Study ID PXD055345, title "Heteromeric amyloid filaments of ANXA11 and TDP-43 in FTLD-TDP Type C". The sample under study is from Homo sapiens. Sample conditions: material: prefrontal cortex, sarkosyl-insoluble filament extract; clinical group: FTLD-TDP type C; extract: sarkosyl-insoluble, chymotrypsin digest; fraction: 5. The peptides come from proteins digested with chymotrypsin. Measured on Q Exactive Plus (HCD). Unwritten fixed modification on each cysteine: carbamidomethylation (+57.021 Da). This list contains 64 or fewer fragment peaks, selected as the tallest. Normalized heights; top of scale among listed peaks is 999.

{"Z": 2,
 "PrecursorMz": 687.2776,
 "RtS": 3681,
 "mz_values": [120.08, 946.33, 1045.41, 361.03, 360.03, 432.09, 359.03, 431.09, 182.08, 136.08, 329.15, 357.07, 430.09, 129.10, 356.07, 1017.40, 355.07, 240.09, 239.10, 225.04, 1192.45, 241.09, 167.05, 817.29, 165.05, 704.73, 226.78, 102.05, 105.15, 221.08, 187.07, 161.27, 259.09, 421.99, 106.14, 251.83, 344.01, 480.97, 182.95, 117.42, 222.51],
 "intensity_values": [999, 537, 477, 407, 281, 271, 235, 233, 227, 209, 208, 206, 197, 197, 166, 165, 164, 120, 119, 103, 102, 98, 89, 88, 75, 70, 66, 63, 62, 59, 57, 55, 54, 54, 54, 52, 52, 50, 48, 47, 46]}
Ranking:
1. DADRDEDEVFY (99%)
Mods: none
Elemental formula: C58H80N14O25
Theoretical neutral mass: 1372.5419 Da
Mass error: -0.9 ppm
Share of listed intensity explained: 42%
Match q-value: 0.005
Protein match: Adenylate kinase isoenzyme 5 (AK5, Q9Y6K8)
Residues: 299-309
Organism: Homo sapiens
Measured neutral mass: 1372.541 Da
Order not fixed by the main ion series: D1-A2, D3-D7
Interpreted peaks: immonium E at 102.05, immonium F at 120.08, immonium Y at 136.08, y1+ at 182.08, b2+ at 187.07, y2+ at 329.15, b7+ at 817.29, b8+ at 946.33, b9+ at 1045.41